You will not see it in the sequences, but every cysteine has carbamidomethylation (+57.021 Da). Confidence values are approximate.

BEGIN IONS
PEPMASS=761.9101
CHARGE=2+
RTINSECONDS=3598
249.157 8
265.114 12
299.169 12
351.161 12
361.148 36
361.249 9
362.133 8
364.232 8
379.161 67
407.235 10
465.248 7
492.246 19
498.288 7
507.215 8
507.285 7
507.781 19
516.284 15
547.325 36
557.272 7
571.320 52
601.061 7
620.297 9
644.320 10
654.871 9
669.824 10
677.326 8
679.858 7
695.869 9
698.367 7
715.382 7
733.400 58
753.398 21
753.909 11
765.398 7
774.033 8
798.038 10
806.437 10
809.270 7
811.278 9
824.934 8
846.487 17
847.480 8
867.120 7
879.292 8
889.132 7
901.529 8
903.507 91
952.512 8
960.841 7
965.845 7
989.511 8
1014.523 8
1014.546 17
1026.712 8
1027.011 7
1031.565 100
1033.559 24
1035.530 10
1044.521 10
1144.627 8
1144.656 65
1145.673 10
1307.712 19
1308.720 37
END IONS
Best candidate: NTYIQGIWWTLK [0.99]
Mods: none | Molecular formula: C74H107N17O18 | Calculated monoisotopic mass: 1521.7980 Da | Precursor error: +5.0 ppm | Protein match: Isoleucine--tRNA ligase (NEF87_004628, A0ABY6HXU0) | Species: Candidatus Lokiarchaeum | Order not fixed by the main ion series: N1-T2, T10-K12
Explained peaks:
361.249 y3
547.325 y4
733.400 y5
846.487 y6
903.507 y7
1031.565 y8
516.284 y8^2+
1144.656 y9
1307.712 y10
379.161 b3
492.246 b4
620.297 b5
677.326 b6
715.382 y5-H2O
1014.546 y8-NH3
507.285 y8-H2O^2+
507.781 y8-NH3^2+
695.869 y11-H2O^2+
361.148 b3-H2O
362.133 b3-NH3
351.161 a3
753.398 p-NH3^2+
299.169 int. IQG

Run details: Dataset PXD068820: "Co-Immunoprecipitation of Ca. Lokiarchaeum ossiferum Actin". Source species: Candidatus Lokiarchaeum ossiferum. Sample details: material: formaldehyde-crosslinked cell lysate; treatment: anti-Lokiactin antibody pull-down; extract: immunoprecipitation, on-bead digest. The protease used was trypsin. Note that the instrument was timsTOF HT.